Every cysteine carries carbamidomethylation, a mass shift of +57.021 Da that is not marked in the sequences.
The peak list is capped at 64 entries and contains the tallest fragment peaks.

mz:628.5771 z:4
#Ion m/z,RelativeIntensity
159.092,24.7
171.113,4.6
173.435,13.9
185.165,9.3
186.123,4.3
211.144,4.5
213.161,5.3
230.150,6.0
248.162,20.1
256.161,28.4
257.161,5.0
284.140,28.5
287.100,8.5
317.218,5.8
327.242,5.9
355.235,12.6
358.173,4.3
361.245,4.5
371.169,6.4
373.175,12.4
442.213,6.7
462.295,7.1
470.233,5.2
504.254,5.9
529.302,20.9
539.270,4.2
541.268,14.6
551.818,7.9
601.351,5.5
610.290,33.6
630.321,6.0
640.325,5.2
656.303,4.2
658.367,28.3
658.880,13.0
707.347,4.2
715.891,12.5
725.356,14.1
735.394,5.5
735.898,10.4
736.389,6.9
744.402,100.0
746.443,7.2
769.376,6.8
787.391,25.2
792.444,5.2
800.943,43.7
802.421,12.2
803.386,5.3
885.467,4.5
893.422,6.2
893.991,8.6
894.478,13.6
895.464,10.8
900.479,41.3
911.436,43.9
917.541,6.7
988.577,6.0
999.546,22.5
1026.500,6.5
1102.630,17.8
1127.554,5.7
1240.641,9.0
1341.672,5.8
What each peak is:
- y2, 248.16
- y3, 361.25
- y4, 462.30
- y8, 917.54
- y9, 988.58
- y10, 1102.63
- y10^2, 551.82
- y11^2, 601.35
- y12^2, 658.37
- y13^2, 715.89
- y14^2, 744.40
- y15^2, 800.94
- y16^2, 893.99
- b3, 373.18
- b4, 470.23
- b5, 541.27
- b7, 725.36
- b8, 911.44
- y14-H2O^2, 735.39
- y14-NH3^2, 735.90
- y15-NH3^2, 792.44
- y16-NH3^2, 885.47
- b6-H2O, 610.29
- b7-H2O, 707.35
- b8-H2O, 893.42
- b9-NH3^2, 504.25
- a2, 230.15
- internal-LG, 171.11
- internal-PW, 284.14
- internal-GDN, 287.10
- internal-ASPW, 442.21
- immonium W, 159.09
Match: KEDPASPWLGDNVNAGRLQ[+0.9840]TLTK, medium, 80% or KEDPASPWLGDNVN[+0.9840]AGRLQTLTK, very low, 15%
Protein match: Major outer membrane protein (HMPREF0397_1003, D5RCR8); Residues: 77-99; Precursor neutral mass: 2510.279 Da

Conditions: Material from Fusobacterium nucleatum subsp. nucleatum ATCC 23726 was analysed. Recorded for this sample: strain: ATCC 23726. The peptides come from proteins digested with trypsin. For these measurements the instrument was Orbitrap Fusion and fragmentation was done by HCD.